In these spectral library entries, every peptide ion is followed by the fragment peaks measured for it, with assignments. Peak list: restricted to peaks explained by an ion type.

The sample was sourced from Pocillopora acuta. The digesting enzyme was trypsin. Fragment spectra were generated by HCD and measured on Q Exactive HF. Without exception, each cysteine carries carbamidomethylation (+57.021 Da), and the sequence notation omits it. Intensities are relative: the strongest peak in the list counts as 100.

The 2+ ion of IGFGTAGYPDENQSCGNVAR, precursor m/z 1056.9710
175.119|3.9 y1
205.097|2.3 internal GF
230.113|1.6 internal GTA
246.155|4.4 y2
292.129|1.8 internal AGY
345.223|2.1 y3
363.165|2.1 internal GFGT
458.238|3.3 b5-H2O
516.289|4.0 y5
529.277|4.9 b6-H2O
586.299|4.5 b7-H2O
604.309|1.8 b7
673.790|7.1 y12²⁺
676.322|3.6 y6
739.378|4.7 a8
749.361|10.2 b8-H2O
755.322|2.7 y13²⁺
763.350|7.9 y7
767.371|2.7 b8
891.408|4.8 y8
1005.452|7.7 y9
1116.486|1.8 y10-H2O
1117.483|2.0 y10-H2O+i
1134.495|12.7 y10
1249.516|4.6 y11
1329.549|7.3 y12-NH3
1346.575|100.0 y12
1509.641|9.5 y13
1566.659|25.8 y14
1637.694|11.5 y15
1795.766|1.7 y17
1796.756|2.2 y17+i
P(correct): 99%

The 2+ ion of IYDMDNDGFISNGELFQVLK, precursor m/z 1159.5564
228.135|8.6 internal QV
243.135|7.6 internal EL
249.159|28.5 a2
260.197|20.0 y2
276.136|9.9 internal FQ
277.155|16.1 b2
279.096|9.3 internal YD
359.265|15.8 y3
392.181|52.4 b3
470.302|9.5 y4-NH3
487.325|22.8 y4
634.395|27.0 y5
638.256|8.5 b5
747.485|16.2 y6
933.543|25.9 y8
1030.543|7.8 y9-NH3
1047.590|27.8 y9
1054.378|9.4 b9-NH3
1117.587|12.9 y10-NH3
1134.617|100.0 y10
1247.702|49.6 y11
1394.782|15.5 y12
1451.785|38.5 y13
1549.776|7.7 y14-NH3
1566.811|16.3 y14
1680.860|14.2 y15
1795.895|14.6 y16
P(correct): 99%

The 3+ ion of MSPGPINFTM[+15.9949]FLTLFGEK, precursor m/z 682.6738
147.112|29.1 y1
191.085|33.7 a2
219.080|25.5 b2
333.175|31.9 y3
365.221|25.7 internal PGPI
462.231|12.8 y4-H2O
479.261|22.8 internal PGPIN
480.246|57.5 y4
583.283|10.4 b6
593.335|27.7 y5
626.330|13.0 internal PGPINF
694.375|100.0 y6
697.332|11.7 b7
807.462|46.4 y7
844.388|12.8 b8
914.470|11.8 y16²⁺
954.531|63.2 y8
1101.555|15.6 y9
P(correct): 99%

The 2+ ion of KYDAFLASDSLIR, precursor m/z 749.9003
120.081|70.2 imm F
136.076|75.6 imm Y
173.129|14.5 internal SL-CO
175.119|69.7 y1
183.113|14.0 internal SL-H2O
185.129|13.2 internal LA
187.071|15.2 internal DA
201.123|23.9 internal SL
292.166|15.7 b2
407.191|22.5 b3
478.232|13.8 b4
488.320|40.4 y4
597.308|14.9 a5
625.295|17.6 b5
690.379|38.7 y6
738.388|14.2 b6
741.393|18.8 precursor-NH3²⁺
761.416|99.3 y7
874.502|84.2 y8
1021.569|65.5 y9
1092.606|53.8 y10
1207.631|100.0 y11
1370.695|58.2 y12
P(correct): 99%